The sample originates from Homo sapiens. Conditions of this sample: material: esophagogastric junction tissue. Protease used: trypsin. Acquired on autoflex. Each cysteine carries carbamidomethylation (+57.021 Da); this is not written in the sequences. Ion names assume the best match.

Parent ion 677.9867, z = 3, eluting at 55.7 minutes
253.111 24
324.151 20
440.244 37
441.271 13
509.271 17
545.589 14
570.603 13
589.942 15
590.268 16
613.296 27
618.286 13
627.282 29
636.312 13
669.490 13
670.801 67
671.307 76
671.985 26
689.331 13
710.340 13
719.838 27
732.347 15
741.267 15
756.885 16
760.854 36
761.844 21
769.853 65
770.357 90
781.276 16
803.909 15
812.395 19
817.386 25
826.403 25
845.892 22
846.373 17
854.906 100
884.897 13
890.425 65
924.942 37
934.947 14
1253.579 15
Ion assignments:
324.151	y3
618.286	b10-H2O^2
627.282	b5
670.801	b11^2
671.307	b11^2 iso1
671.985	precursor-H2O^3
710.340	b12-H2O^2
760.854	b13-H2O^2
769.853	b13^2
770.357	b13^2 iso1
817.386	b14-H2O^2
826.403	b14^2
845.892	b15-H2O^2
854.906	b15^2
884.897	y16-NH3^2
890.425	b16^2
924.942	b17-H2O^2
1253.579	b10
Best match: FVQDHFDHNISPTIGASF
Reliability: 85%
Competing matches: something unlisted, probability 15%
PTMs: none
Molecular formula: C93H130N24O28
Theoretical neutral mass: 2030.9486 Da
Precursor error: -5.1 ppm
Intensity explained: 65%
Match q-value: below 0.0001
Source protein: Ras-related protein Rab-31 (RAB31, Q13636)
Location: 26-43
Protein's organism: Homo sapiens
Peptide ends: one end was not made by the enzyme